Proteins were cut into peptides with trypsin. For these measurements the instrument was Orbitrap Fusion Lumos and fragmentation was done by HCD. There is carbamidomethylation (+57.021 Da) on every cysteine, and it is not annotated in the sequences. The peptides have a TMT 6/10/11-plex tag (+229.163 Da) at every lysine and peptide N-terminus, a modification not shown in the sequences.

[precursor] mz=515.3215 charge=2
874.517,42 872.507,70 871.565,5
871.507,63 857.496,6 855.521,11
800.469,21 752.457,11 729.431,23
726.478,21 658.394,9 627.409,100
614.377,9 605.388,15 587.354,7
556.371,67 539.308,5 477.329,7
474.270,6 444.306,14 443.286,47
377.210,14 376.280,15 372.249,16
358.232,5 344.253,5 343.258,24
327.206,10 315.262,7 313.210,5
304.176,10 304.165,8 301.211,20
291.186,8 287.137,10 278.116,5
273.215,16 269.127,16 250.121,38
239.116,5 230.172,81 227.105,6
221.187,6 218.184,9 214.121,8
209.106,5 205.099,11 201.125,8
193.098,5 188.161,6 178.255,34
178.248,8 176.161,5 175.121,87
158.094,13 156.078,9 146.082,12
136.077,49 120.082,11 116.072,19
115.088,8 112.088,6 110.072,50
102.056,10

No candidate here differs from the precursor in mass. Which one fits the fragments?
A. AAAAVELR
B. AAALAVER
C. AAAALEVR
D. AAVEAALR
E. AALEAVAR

Candidate B. Totals of matched b and y ions: 8 for A, 13 for B, 9 for C, 6 for D and 7 for E.

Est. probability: 99%
Explained peaks: immonium E (102.056) | immonium R-NH3 (112.088) | y1-NH3 (158.094) | y1 (175.121) | cleaved tag (230.172) | a1 (273.215) | y2-NH3 (287.137) | b1 (301.211) | y2 (304.165) | AALA internal (327.206) | a2 (344.253) | b2 (372.249) | b3 (443.286) | y4 (474.270) | b4 (556.371) | y5 (587.354) | b5 (627.409) | y6 (658.394) | b6 (726.478) | y7 (729.431) | b7 (855.521)